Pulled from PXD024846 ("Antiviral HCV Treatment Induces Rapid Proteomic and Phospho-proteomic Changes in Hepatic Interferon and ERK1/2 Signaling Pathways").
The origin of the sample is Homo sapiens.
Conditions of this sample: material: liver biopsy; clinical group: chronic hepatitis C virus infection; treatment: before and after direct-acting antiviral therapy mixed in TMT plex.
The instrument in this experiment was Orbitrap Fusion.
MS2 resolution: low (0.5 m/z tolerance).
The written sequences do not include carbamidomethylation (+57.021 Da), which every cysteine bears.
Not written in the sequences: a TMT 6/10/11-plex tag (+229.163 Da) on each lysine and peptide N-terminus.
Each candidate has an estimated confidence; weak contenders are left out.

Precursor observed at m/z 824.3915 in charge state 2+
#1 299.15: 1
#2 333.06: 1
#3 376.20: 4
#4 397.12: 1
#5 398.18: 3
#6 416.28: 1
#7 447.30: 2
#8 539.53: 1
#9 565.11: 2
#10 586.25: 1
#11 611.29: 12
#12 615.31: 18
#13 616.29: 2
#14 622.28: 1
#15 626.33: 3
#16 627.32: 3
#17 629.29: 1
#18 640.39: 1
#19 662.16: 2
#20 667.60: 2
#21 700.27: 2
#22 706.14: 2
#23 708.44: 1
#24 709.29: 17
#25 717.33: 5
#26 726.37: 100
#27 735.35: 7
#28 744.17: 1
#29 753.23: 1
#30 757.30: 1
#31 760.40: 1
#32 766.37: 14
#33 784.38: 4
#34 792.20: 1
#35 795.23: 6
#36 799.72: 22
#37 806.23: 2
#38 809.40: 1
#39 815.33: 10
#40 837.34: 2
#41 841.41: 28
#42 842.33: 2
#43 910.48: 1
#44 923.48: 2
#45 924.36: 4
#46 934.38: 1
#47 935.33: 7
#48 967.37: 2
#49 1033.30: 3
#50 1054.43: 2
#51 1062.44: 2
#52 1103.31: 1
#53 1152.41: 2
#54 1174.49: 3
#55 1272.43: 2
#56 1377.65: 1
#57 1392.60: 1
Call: S[Phospho]VSGS[Phospho]PEPAAK, probability 90%; or S[Phospho]VS[Phospho]GSPEPAAK, probability 5%
Too few site-determining ions to place the modification firmly.
PTMs: phosphorylation on S1 and phosphorylation on S5 | Theoretical neutral mass: 1646.7724 Da | Explained intensity: 65% | Source protein: Serine/arginine repetitive matrix protein 1 (SRRM1, Q8IYB3) | Location: 752-762 | Observed mass: 1646.768 Da
Fragment assignments for the leading candidate:
#1 299.15: 1 none
#2 333.06: 1 none
#3 376.20: 4 y1
#4 397.12: 1 none
#5 398.18: 3 b2-H3PO4
#6 416.28: 1 none
#7 447.30: 2 y2
#8 539.53: 1 none
#9 565.11: 2 none
#10 586.25: 1 none
#11 611.29: 12 none
#12 615.31: 18 y4
#13 616.29: 2 y4 isotope
#14 622.28: 1 none
#15 626.33: 3 y10^2
#16 627.32: 3 none
#17 629.29: 1 none
#18 640.39: 1 none
#19 662.16: 2 none
#20 667.60: 2 none
#21 700.27: 2 none
#22 706.14: 2 none
#23 708.44: 1 none
#24 709.29: 17 b5-H3PO4
#25 717.33: 5 none
#26 726.37: 100 y5-H2O
#27 735.35: 7 none
#28 744.17: 1 none
#29 753.23: 1 none
#30 757.30: 1 none
#31 760.40: 1 none
#32 766.37: 14 none
#33 784.38: 4 none
#34 792.20: 1 none
#35 795.23: 6 none
#36 799.72: 22 none
#37 806.23: 2 b6-H3PO4
#38 809.40: 1 none
#39 815.33: 10 precursor-H2O^2
#40 837.34: 2 none
#41 841.41: 28 y6
#42 842.33: 2 y6 isotope
#43 910.48: 1 y7-H3PO4
#44 923.48: 2 none
#45 924.36: 4 none
#46 934.38: 1 none
#47 935.33: 7 b7-H3PO4
#48 967.37: 2 y8-H3PO4
#49 1033.30: 3 b7
#50 1054.43: 2 y9-H3PO4
#51 1062.44: 2 none
#52 1103.31: 1 none
#53 1152.41: 2 y9
#54 1174.49: 3 b10-H3PO4
#55 1272.43: 2 b10
#56 1377.65: 1 none
#57 1392.60: 1 none